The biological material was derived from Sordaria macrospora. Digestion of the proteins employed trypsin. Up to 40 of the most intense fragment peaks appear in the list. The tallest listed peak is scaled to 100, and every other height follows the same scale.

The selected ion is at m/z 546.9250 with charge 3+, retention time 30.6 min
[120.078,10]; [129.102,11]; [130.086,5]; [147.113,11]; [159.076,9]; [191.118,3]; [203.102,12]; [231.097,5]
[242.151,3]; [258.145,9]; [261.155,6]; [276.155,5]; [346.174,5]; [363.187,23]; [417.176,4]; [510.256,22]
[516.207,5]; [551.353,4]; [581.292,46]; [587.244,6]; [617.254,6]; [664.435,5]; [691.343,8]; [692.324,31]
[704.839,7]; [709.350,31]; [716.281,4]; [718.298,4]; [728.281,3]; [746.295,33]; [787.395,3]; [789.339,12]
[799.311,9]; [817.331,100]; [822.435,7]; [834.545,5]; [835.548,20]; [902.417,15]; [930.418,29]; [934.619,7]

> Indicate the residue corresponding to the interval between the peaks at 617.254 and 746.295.
Observed difference: 129.041. Matching residue: glutamate (E). Residue mass: 129.043.

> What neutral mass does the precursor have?
The expression (m/z − 1.00728) × 3 evaluates to 1637.753 Da.

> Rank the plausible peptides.
1) TEDRDEALQAFSEK (99%)

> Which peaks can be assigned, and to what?
129.10  y1-H2O
130.09  y1-NH3
147.11  y1
203.10  a2
231.10  b2
242.15  int LQ
258.15  y2-H2O
276.16  y2
346.17  y6-H2O++
363.19  y3
510.26  y4
516.21  int EDRD
581.29  y5
617.25  b5
691.34  y6-H2O
692.32  y6-NH3
704.84  y12++
709.35  y6
718.30  a6
728.28  b6-H2O
746.30  b6
789.34  a7
817.33  b7
822.44  y7
902.42  a8
930.42  b8

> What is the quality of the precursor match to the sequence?
The theoretical value, m/z 546.9250, yields a relative error of -0.1 ppm.